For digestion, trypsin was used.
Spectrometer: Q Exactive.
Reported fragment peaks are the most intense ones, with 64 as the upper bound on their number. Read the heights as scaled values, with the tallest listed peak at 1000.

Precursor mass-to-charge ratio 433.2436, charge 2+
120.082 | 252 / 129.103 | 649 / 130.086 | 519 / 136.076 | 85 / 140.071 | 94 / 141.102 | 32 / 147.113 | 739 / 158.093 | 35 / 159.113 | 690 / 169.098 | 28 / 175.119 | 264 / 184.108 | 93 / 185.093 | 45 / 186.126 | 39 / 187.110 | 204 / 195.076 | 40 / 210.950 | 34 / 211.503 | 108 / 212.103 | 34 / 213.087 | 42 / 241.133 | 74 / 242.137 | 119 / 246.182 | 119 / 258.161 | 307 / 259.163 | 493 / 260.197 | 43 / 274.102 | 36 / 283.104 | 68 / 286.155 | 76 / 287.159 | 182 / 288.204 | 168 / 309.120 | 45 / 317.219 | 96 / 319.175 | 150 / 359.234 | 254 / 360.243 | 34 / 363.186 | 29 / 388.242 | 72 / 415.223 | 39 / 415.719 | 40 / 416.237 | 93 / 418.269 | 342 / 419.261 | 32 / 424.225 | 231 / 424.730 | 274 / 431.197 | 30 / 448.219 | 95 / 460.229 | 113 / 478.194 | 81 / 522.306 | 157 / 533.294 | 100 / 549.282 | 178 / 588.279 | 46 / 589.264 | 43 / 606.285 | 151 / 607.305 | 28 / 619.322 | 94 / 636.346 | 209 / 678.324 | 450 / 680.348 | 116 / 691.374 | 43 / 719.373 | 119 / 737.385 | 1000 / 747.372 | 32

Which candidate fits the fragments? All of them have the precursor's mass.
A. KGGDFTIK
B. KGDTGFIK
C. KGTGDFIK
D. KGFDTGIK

Option: D; peptide: KGFDTGIK. Tally of matched b and y ions: 6 for A, 6 for B, 6 for C and 10 for D.

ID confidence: firm
Interpreted peaks: 120.082 = imm. F, 129.103 = y1-H2O, 130.086 = y1-NH3, 147.113 = y1, 169.098 = b2-NH3, 186.126 = b2, 260.197 = y2, 274.102 = internal DTG, 317.219 = y3, 418.269 = y4, 424.730 = precursor-NH3²⁺, 431.197 = b4-NH3, 448.219 = b4, 533.294 = y5, 588.279 = b6-H2O, 589.264 = b6-NH3, 606.285 = b6, 691.374 = a7, 719.373 = b7, 737.385 = y7